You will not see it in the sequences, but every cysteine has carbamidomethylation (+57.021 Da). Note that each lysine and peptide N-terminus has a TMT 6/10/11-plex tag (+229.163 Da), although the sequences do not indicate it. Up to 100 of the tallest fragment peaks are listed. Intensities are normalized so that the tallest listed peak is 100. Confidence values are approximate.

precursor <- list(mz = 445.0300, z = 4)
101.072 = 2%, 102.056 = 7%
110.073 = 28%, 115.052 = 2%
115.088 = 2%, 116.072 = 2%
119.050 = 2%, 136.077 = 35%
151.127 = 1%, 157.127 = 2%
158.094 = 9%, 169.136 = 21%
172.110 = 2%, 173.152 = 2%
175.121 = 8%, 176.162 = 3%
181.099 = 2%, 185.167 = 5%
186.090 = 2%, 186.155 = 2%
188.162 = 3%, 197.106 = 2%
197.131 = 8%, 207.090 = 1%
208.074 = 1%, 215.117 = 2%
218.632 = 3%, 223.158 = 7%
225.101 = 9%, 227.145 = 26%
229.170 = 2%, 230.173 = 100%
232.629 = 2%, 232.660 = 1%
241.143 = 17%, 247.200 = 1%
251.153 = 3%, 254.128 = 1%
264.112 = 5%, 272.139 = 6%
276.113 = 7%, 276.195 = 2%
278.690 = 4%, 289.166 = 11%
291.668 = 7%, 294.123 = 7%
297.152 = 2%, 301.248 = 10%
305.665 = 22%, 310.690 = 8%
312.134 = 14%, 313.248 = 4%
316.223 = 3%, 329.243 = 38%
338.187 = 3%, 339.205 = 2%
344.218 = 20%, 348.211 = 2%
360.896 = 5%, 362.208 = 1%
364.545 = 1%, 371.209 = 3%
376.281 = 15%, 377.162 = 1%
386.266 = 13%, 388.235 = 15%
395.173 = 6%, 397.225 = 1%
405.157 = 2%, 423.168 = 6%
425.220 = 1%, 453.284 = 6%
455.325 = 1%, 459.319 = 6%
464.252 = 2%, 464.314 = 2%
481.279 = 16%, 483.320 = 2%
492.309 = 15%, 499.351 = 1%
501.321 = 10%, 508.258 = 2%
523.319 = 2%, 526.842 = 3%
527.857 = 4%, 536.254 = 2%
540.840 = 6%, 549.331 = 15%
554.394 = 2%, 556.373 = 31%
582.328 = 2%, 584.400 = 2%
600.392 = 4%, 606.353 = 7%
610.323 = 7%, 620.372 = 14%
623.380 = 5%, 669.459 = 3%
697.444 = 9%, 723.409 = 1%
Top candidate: NHEIKPVIVGGR, 99%
Mods: only the fixed ones
Chemical formula: C74[13C]8H139N21[15N]2O20
Calculated monoisotopic mass: 1776.0776 Da
Precursor error: +7.5 ppm
Bonds covered: 10 of 11
Taxon: Desulfitobacterium hafniense
Order taken from the database: none
Ions assigned: 102.056 -> imm E | 110.073 -> imm H | 158.094 -> y1-NH3 | 175.121 -> y1 | 215.117 -> y2-NH3 | 230.173 -> whole tag | 232.629 -> b2-NH3 2+ | 241.143 -> b2 2+ | 272.139 -> y3-NH3 | 289.166 -> y3 | 297.152 -> b3-NH3 2+ | 305.665 -> b3 2+ | 316.223 -> a1 | 344.218 -> b1 | 360.896 -> b5 3+ | 362.208 -> b4 2+ | 371.209 -> y4-NH3 | 388.235 -> y4 | 453.284 -> a2 | 464.252 -> b2-NH3 | 481.279 -> b2 | 501.321 -> y5 | 527.857 -> y8 2+ | 540.840 -> b5 2+ | 554.394 -> int. KPV | 582.328 -> a3 | 584.400 -> y9 2+ | 600.392 -> y6 | 610.323 -> b3 | 697.444 -> y7 | 723.409 -> b4

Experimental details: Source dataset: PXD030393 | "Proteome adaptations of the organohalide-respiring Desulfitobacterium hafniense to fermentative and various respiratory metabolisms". Sample origin: Desulfitobacterium hafniense DCB-2. Peptides were generated by digestion with trypsin. Tandem mass spectra were obtained on Orbitrap Fusion Lumos by means of HCD fragmentation.